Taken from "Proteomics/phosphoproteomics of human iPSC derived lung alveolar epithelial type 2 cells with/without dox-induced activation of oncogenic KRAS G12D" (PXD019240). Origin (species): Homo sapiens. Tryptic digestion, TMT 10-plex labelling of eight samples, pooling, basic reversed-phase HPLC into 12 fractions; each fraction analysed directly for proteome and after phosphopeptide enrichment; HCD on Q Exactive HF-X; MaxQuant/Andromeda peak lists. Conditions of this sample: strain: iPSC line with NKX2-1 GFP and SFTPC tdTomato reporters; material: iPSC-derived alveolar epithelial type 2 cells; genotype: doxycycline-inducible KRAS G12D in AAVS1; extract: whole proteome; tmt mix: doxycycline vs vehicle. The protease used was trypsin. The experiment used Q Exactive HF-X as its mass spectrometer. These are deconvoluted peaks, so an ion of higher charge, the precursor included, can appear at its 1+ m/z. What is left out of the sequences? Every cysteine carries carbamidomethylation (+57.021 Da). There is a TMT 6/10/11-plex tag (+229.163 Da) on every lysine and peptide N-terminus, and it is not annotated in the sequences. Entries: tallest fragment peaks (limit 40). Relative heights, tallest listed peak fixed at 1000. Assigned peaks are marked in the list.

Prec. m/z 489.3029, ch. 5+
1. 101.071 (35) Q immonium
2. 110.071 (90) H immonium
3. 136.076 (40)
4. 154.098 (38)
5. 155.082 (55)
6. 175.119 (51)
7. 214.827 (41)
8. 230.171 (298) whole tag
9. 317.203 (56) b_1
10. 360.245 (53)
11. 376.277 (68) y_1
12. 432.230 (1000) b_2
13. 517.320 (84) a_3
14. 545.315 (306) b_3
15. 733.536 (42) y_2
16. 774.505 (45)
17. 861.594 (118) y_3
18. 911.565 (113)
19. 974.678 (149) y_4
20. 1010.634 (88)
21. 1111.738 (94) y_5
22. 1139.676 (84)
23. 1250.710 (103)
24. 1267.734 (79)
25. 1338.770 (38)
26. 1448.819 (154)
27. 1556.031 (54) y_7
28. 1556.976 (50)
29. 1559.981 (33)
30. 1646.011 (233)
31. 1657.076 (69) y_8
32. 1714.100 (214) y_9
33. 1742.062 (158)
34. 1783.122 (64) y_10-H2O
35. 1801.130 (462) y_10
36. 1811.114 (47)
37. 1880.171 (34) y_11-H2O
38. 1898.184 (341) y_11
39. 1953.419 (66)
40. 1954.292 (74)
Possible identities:
1. SDIPSGTSKHLQKK, probability 0.99
Share of listed intensity explained: 69%
Bond coverage: 12 of 13
Protein: Ubiquitin carboxyl-terminal hydrolase 16 (USP16, Q9Y5T5)
Protein positions: 429-442
Protein's organism: Homo sapiens